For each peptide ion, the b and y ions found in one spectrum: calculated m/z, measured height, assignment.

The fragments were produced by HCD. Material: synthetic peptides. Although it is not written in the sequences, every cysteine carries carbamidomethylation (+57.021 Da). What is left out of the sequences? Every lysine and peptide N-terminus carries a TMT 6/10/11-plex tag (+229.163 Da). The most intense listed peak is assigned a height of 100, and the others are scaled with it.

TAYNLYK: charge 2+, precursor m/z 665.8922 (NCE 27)
331.22:71 b1
376.28:90 y1
402.26:69 b2
539.34:75 y2
565.32:50 b3
652.42:41 y3
679.36:100 b4
766.47:49 y4
792.45:66 b5
929.53:47 y5
955.51:39 b6
1000.57:51 y6

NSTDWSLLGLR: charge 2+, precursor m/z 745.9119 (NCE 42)
175.12:100 y1
288.20:8 y2
344.21:40 b1
345.22:21 y3
431.25:19 b2
458.31:14 y4
532.29:11 b3
571.39:10 y5
647.32:96 b4
658.42:11 y6
833.40:22 b5
844.50:79 y7
920.43:40 b6
959.53:6 y8
1033.52:13 b7
1060.58:4 y9
1146.60:3 b8
1147.61:8 y10
1203.62:4 b9

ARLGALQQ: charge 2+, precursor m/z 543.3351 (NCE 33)
147.08:34 y1
275.14:10 y2
301.21:3 b1
314.21:2 b4^2
349.73:6 b5^2
388.22:2 y3
406.27:18 b6^2
457.31:5 b2
470.30:100 b7^2
516.28:1 y5
570.39:2 b3
629.36:2 y6
698.45:4 b5
785.46:3 y7
811.54:15 b6
939.59:14 b7